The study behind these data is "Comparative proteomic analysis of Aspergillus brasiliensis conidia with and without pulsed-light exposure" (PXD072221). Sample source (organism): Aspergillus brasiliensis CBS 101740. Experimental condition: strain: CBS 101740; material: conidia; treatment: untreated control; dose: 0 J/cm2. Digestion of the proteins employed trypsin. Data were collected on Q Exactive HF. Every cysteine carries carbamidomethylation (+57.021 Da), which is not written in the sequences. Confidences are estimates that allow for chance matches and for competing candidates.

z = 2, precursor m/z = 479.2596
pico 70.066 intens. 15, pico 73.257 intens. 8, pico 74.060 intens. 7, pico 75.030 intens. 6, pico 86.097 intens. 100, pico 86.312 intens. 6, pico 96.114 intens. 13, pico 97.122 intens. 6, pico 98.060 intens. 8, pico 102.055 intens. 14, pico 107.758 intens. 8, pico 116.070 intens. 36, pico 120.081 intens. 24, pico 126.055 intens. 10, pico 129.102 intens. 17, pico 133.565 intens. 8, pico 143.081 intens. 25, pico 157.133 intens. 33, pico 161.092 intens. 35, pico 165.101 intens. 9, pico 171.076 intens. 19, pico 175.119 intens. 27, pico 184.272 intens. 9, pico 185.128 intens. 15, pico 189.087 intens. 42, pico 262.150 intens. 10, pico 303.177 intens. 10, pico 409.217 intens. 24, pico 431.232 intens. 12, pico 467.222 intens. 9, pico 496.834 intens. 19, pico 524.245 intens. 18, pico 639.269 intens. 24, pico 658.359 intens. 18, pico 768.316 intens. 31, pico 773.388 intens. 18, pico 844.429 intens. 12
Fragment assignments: 175.119: y1 | 303.177: y2 | 431.232: y3 | 658.359: y5 | 773.388: y6 | 844.429: y7 | 185.128: b2 | 157.133: a2 | 86.097: imm(L/I)
Likeliest peptide: LADNIQQR (confidence 99%)
Theoretical neutral mass: 956.5039 Da
Mass error: +0.7 ppm
Intensity explained: 35%
Protein: LsmAD domain-containing protein (ASPBRDRAFT_526563, A0A1L9UR24)
Organism: Aspergillus brasiliensis
Measured neutral mass: 956.505 Da
Order not shown by the fragments: N4-I5